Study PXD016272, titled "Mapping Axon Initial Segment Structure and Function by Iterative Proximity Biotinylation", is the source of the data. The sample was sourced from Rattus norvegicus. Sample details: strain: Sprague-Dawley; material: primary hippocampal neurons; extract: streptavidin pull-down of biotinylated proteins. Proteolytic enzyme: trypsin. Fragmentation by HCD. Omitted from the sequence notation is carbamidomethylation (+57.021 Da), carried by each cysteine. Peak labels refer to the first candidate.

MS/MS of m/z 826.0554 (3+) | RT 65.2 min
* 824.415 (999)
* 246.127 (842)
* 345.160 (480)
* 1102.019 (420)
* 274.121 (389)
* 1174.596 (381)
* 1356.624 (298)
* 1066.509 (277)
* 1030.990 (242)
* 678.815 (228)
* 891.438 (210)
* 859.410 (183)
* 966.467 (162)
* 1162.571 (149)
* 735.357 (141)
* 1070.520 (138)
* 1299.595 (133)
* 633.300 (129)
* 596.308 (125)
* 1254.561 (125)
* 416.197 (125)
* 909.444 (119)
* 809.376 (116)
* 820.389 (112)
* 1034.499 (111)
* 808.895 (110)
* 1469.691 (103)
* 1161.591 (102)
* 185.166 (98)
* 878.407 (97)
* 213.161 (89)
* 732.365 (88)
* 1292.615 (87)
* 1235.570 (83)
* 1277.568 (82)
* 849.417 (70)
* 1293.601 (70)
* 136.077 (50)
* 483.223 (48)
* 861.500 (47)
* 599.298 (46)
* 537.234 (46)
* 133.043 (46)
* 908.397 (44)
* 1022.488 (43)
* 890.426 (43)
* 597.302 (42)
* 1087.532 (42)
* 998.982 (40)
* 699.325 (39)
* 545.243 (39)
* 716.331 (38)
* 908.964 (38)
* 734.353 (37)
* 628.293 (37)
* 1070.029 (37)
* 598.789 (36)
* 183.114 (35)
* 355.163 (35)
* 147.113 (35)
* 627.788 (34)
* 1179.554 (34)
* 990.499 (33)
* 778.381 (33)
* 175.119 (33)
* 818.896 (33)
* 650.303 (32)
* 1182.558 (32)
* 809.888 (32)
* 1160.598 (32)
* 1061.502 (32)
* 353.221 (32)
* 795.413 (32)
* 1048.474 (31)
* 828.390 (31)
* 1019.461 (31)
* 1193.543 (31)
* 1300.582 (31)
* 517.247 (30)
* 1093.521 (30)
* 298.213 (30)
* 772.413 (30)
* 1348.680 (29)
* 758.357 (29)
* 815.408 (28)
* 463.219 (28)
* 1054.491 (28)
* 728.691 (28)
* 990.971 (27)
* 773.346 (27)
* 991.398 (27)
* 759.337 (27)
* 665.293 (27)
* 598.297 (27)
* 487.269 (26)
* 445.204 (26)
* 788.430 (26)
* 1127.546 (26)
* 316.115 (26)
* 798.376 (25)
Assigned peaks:
- 147.11: y1
- 537.23: y5
- 665.29: y6
- 778.38: y7
- 849.42: y8
- 1087.53: y10
- 1299.60: y12
- 650.30: y12++
- 1356.62: y13
- 678.82: y13++
- 1469.69: y14
- 735.36: y14++
- 808.90: y15++
- 859.41: y16++
- 908.96: y17++
- 966.47: y18++
- 1030.99: y19++
- 1066.51: y20++
- 1102.02: y21++
- 274.12: b2
- 345.16: b3
- 416.20: b4
- 545.24: b5
- 759.34: b7
- 998.98: y19-CH4SO++
- 1022.49: y19-NH3++
- 1034.50: y20-CH4SO++
- 1070.03: y21-CH4SO++
- 1093.52: y21-NH3++
- 133.04: a1
- 246.13: a2
- 517.25: a5
- 820.39: precursor-NH3+++
- 316.12: internal AED
- 463.22: internal DVTF
Likeliest peptide: CLAAEDVTFIGPDTHAIQAM[+15.9949]GDK
Reliability: firm, 99%
Not ruled out: none close
PTMs: oxidation on M20; Precursor error: +1.4 ppm; Share of listed intensity explained: 51%; Protein: Propionyl-CoA carboxylase alpha chain, mitochondrial (Pcca, P14882); Residues: 164-186; Observed mass: 2475.144 Da; Order taken from the database: C1-L2, P12-D13, T14-H15, A19-D22